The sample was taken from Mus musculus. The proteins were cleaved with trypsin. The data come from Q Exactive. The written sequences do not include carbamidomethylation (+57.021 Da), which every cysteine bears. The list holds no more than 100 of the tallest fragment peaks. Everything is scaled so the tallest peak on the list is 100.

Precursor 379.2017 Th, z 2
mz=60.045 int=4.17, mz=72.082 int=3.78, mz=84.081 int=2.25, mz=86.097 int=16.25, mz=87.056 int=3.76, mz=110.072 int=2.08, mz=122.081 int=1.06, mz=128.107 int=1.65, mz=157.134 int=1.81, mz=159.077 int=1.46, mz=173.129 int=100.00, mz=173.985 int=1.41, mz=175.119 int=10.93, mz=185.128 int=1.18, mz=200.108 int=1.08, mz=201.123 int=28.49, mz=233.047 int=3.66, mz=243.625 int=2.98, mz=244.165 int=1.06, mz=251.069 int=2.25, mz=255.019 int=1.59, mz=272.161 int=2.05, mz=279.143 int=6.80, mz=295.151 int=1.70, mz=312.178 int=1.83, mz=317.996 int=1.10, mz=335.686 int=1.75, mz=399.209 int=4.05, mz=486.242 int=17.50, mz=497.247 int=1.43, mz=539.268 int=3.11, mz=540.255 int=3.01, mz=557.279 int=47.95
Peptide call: SLASSHR (confidence 0.99)
Modifications: none | Molecular formula: C30H52N12O11 | Precursor mass error: +1.3 ppm | Matched intensity: 91% | Bonds covered: 6 of 6 | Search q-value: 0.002 | Neutral mass: 756.389 Da | Peptide ends: one end was not made by the enzyme
Ion assignments:
- a1, 60.05
- immonium L/I, 86.10
- immonium H, 110.07
- int(LA-CO), 157.13
- int(AS), 159.08
- a2, 173.13
- y1, 175.12
- int(LA), 185.13
- b2, 201.12
- y4++, 243.63
- a3, 244.17
- b3, 272.16
- y5++, 279.14
- y2-NH3, 295.15
- y2, 312.18
- y6++, 335.69
- y3, 399.21
- y4, 486.24
- y5-H2O, 539.27
- y5-NH3, 540.26
- y5, 557.28